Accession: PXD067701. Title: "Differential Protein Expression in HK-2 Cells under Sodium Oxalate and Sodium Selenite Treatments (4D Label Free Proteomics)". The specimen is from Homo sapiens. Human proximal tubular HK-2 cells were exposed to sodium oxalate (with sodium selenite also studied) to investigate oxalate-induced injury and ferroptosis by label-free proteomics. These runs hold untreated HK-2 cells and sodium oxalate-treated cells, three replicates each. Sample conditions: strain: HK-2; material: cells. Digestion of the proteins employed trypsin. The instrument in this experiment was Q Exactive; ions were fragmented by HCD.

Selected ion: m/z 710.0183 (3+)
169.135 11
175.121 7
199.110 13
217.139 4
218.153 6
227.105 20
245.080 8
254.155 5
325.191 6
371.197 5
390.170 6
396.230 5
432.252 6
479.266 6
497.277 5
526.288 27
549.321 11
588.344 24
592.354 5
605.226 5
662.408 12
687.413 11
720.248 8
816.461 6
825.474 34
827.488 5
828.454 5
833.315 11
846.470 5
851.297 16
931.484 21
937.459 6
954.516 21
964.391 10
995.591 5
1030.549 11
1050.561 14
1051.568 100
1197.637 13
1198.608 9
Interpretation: IMDSC[+57.0215]DELIPEYLNFIR (0.99)
Matched intensity: 57%; Cleavages seen: 8 of 16; Protein: Heat shock protein HSP 90-beta (HSP90AB1, P08238); Taxon: Homo sapiens; Measured neutral mass: 2127.033 Da
Marked peaks:
169.135 11 none
175.121 7 y1
199.110 13 internal PE-CO
217.139 4 a2
218.153 6 none
227.105 20 internal PE
245.080 8 internal DE
254.155 5 none
325.191 6 none
371.197 5 none
390.170 6 internal PEY
396.230 5 none
432.252 6 none
479.266 6 none
497.277 5 none
526.288 27 y8^2
549.321 11 y4
588.344 24 none
592.354 5 none
605.226 5 none
662.408 12 y5
687.413 11 none
720.248 8 none
816.461 6 none
825.474 34 y6
827.488 5 none
828.454 5 none
833.315 11 none
846.470 5 none
851.297 16 b7
931.484 21 none
937.459 6 none
954.516 21 y7
964.391 10 b8
995.591 5 none
1030.549 11 none
1050.561 14 none
1051.568 100 y8
1197.637 13 none
1198.608 9 none